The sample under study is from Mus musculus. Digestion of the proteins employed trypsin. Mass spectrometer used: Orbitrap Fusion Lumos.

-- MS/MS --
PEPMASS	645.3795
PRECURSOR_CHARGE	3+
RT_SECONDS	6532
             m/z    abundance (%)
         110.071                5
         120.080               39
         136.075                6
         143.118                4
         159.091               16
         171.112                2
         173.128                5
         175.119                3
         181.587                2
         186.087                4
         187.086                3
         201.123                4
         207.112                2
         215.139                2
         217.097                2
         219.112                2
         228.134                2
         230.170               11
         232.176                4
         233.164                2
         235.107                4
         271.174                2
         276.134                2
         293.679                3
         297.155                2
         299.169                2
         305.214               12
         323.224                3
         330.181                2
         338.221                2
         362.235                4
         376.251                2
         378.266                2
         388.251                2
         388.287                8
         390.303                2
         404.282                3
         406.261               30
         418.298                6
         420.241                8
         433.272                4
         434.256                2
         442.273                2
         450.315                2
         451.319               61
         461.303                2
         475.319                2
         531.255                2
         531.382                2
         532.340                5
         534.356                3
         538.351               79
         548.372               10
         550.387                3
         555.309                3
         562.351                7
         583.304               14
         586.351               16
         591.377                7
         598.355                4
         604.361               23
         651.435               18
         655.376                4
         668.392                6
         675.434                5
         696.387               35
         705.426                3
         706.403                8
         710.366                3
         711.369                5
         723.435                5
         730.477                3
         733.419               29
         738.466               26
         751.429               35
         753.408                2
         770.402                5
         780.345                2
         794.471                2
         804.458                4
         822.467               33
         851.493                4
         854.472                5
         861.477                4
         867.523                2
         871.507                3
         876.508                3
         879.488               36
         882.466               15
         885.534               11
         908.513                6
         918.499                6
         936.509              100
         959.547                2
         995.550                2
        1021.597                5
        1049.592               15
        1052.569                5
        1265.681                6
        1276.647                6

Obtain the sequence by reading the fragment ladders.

The precursor sits at m/z 645.3795 with charge 3+, so the neutral mass is 1933.117 Da.

y series, read from the C-terminus, starting from water plus a proton (19.018):
y1 451.319: +432.301 = K(+304.21)
y2 538.351: +87.032 = S
y3 651.435: +113.084 = L/I
y4 738.466: +87.031 = S
y5 885.534: +147.068 = F
From the final y ion to the whole peptide (MH+): 1048.59 = residues left unassigned

The b-ion series, read from the N-terminus, with a start of 1.007 (one proton):
b1 406.261: +405.254 = T with the terminal +304.21
b3 604.361: +198.100 = a gap, perhaps P + T
b4 751.429: +147.068 = F
b5 822.467: +71.038 = A
b6 879.488: +57.021 = G
b7 936.509: +57.021 = G
b8 1049.592: +113.083 = L/I

From these steps alone: (tmtpro)-T(198.100 Da)FAGGLFSLSK(tmtpro). L stands for leucine or isoleucine, which have the same mass.

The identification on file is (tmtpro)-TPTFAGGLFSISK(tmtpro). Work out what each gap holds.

PT weighs 198.100, for the gap of 198.100.
Total: 1933.117 Da calculated, 1933.117 Da from the precursor.

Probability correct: 99%
Annotated peaks:
936.509 b7
538.351 y2
451.319 y1
120.080 imm F
879.488 b6
751.429 b4
822.467 b5
406.261 b1
733.419 b4-H2O
738.466 y4
604.361 b3
651.435 y3
586.351 b3-H2O
1049.592 b8
305.214 whole tag
885.534 y5
908.513 a7
918.499 b7-H2O
1265.681 b10-H2O
173.128 internal-SI-CO
1021.597 a8
723.435 a4
804.458 b5-H2O
861.477 b6-H2O
851.493 a6
143.118 internal-GL-CO
201.123 internal-SI
186.087 internal-AGG
235.107 internal-FS
171.112 internal-GL
531.255 internal-PTFAGG
378.266 a1
867.523 y5-H2O
219.112 internal-FA
475.319 a2
207.112 internal-FS-CO
228.134 internal-GGL
217.097 internal-FS-H2O
299.169 internal-AGGL
794.471 a5
276.134 internal-FAG